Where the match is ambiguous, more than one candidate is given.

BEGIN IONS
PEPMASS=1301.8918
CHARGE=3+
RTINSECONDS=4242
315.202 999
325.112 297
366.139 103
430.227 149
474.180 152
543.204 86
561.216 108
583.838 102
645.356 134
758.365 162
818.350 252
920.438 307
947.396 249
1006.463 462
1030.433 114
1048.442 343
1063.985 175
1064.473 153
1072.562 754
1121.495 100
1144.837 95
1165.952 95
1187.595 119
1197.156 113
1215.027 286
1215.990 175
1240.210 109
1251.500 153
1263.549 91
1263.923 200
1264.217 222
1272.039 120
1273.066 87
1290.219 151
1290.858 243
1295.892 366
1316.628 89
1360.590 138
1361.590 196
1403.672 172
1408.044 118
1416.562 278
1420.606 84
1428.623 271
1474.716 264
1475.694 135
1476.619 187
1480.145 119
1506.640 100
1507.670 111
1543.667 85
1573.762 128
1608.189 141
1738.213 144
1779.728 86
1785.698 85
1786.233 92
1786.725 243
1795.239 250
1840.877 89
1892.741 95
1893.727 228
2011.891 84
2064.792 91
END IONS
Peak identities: {"y3": 315.202, "y4": 430.227, "b5": 474.180, "b6-H2O": 543.204, "b6": 561.216, "y6": 645.356, "b8": 818.350, "y18²⁺": 920.438, "b9": 947.396, "y20²⁺": 1006.463, "b10-H2O": 1030.433, "b10": 1048.442, "y21²⁺": 1063.985, "y11": 1072.562, "b22²⁺": 1165.952, "y12": 1187.595, "y24²⁺": 1215.027, "y25-NH3²⁺": 1263.549, "y25²⁺": 1272.039, "p-H2O³⁺": 1295.892, "y13": 1316.628, "b13": 1361.590, "y14": 1403.672, "b27-NH3²⁺": 1408.044, "b27²⁺": 1416.562, "y28²⁺": 1428.623, "y15": 1474.716, "y30²⁺": 1543.667, "y16": 1573.762, "y31²⁺": 1608.189, "b35-H2O²⁺": 1786.233, "b35-NH3²⁺": 1786.725, "b35²⁺": 1795.239, "b18": 1892.741, "y20": 2011.891, "b20": 2064.792}
Top hit: DASEASKEETPSENGMNN(+0.98)GDHEVASEDGPSSVSKDPAK
Chance of being right: 90%
Runners-up: -
Calculated monoisotopic mass: 3902.6508 Da; Precursor error: +0.7 ppm; Matched intensity: 67%; Bond coverage: 20 of 37; Residues whose order the peaks leave open: D1-A5, P11-E13, G15-N17, G19-D20, H21-E22, G28-V32, S33-K34, P36-K38

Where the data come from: The peptides result from digestion with trypsin. Which instrument? Q Exactive.